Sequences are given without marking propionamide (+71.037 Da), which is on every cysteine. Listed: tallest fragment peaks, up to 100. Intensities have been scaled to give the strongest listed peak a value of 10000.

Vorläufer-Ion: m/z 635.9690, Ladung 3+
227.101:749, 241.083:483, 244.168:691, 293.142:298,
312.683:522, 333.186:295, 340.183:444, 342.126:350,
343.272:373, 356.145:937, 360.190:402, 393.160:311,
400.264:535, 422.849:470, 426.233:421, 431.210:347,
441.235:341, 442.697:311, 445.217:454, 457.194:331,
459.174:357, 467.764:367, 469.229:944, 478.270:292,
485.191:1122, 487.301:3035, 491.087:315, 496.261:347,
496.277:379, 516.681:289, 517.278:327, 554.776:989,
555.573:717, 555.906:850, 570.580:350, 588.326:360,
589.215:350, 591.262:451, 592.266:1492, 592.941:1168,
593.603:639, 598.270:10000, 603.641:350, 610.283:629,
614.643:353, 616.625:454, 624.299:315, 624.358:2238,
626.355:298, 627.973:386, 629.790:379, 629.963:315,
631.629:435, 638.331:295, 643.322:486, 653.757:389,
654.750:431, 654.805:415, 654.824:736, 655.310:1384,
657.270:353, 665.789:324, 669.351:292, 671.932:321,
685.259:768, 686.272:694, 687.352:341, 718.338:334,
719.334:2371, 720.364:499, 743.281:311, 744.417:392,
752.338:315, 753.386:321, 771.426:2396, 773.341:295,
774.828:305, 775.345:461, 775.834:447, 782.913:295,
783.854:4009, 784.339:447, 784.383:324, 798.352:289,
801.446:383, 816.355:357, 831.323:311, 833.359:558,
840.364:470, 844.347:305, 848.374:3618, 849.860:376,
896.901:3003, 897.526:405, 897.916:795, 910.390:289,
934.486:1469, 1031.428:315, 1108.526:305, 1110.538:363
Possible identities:
#1 LPEEEAECYFHSRPK, firm, 99%
PTMs: only the fixed ones
Molecular formula: C84H124N22O27S
Monoisotopic mass: 1904.8727 Da
Mass error: +6.5 ppm
Matched intensity: 56%
Cleavages seen: 12 of 14
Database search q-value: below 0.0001
Source protein: Pyridoxine-5'-phosphate oxidase (PNPO, Q9NVS9)
Position in protein: 149-163
Measured neutral mass: 1904.885 Da
Order not fixed by the main ion series: A6-E7, P14-K15
Peaks accounted for:
227.101	int PE
244.168	y2
312.683	y5++
340.183	b3
356.145	int PEE
400.264	y3
441.235	a4
459.174	int EEEA
469.229	b4
485.191	int PEEE
487.301	y4
554.776	y8++
598.270	b5
610.283	y9-H2O++
624.358	y5
629.963	parent-H2O+++
654.805	y10++
719.334	y11++
771.426	y6
775.345	y12-NH3++
783.854	y12++
798.352	b7
848.374	y13++
896.901	y14++
934.486	y7
1108.526	y8

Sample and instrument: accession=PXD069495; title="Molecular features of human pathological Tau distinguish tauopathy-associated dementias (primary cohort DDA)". The sample comes from Homo sapiens. Recorded for this sample: material: cerebral cortex; clinical group: Alzheimer disease; extract: sarkosyl-insoluble fraction. The proteins were cleaved with trypsin. These spectra were measured on timsTOF Pro.